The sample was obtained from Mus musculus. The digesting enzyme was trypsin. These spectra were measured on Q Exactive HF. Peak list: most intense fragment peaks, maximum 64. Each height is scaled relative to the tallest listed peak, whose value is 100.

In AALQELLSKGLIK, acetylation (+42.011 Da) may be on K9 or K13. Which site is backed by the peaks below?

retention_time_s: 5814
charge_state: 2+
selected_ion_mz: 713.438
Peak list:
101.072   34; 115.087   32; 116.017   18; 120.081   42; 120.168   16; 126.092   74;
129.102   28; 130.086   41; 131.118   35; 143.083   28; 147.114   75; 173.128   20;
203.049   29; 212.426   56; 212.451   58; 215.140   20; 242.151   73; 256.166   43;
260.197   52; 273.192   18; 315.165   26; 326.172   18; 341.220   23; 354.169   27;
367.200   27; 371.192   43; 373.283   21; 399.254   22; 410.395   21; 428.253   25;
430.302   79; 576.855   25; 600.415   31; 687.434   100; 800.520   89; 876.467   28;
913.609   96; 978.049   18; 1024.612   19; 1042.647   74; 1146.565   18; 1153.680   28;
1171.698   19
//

The modification is assigned to K9: AALQELLSK[+42.0106]GLIK. Localization to K9 is in line with y1 at 147.114, y2 at 260.197 and y4 at 430.302; localization to K13 is not.

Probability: 0.99
Annotated peaks:
* 147.114 = y1
* 260.197 = y2
* 373.283 = y3
* 430.302 = y4
* 600.415 = y5
* 687.434 = y6
* 800.520 = y7
* 913.609 = y8
* 1042.647 = y9
* 143.083 = b2
* 256.166 = b3
* 129.102 = y1-H2O
* 130.086 = y1-NH3
* 1153.680 = y10-NH3
* 576.855 = y10-H2O(2+)
* 367.200 = b4-NH3
* 115.087 = a2
* 242.151 = internal LQ
* 315.165 = internal SK[+42.0106]G
* 341.220 = internal K[+42.0106]GL
* 371.192 = internal LQE
* 428.253 = internal LSK[+42.0106]G
* 101.072 = imm(Q)
* 126.092 = imm(K(ac)-NH3)